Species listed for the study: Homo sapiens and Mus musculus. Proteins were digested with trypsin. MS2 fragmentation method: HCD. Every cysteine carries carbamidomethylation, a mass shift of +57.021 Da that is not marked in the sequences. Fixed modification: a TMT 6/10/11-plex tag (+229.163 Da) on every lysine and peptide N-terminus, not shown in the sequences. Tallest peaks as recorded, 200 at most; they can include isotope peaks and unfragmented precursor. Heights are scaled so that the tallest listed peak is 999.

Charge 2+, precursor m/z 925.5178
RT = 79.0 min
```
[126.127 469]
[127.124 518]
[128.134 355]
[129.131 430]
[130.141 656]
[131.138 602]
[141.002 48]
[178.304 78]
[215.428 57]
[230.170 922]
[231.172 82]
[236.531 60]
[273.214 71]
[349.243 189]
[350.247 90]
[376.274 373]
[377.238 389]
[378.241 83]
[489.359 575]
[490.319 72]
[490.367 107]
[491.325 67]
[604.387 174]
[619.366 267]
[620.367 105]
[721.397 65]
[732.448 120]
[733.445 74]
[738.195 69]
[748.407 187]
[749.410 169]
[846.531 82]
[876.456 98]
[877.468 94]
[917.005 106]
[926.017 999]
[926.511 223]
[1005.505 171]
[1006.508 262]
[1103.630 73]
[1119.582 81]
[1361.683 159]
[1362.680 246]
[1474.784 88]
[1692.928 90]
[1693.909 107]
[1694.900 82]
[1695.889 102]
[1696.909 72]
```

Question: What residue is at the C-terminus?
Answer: K = lysine.

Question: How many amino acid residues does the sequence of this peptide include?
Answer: It has 11 residues.

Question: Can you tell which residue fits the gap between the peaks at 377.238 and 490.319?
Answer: The gap is 113.081, which matches leucine or isoleucine (L/I), residue mass 113.084.

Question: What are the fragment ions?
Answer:
m/z 376.274: y(1)
m/z 489.359: y(2)
m/z 604.387: y(3)
m/z 732.448: y(4)
m/z 377.238: b(1)
m/z 490.319: b(2)
m/z 619.366: b(3)
m/z 748.407: b(4)
m/z 876.456: b(5)
m/z 1005.505: b(6)
m/z 1361.683: b(9)
m/z 1474.784: b(10)
m/z 349.243: a(1)
m/z 917.005: parent-NH3²⁺
m/z 230.170: intact tag
m/z 126.127: tag reporter
m/z 127.124: tag reporter
m/z 128.134: tag reporter
m/z 129.131: tag reporter
m/z 130.141: tag reporter
m/z 131.138: tag reporter
m/z 231.172: intact tag isotope
m/z 350.247: a(1) isotope
m/z 378.241: b(1) isotope
m/z 490.367: y(2) isotope
m/z 620.367: b(3) isotope
m/z 733.445: y(4) isotope
m/z 749.410: b(4) isotope
m/z 1362.680: b(9) isotope

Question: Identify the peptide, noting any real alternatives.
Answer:
#1 FLEEQEIQDLK, 0.99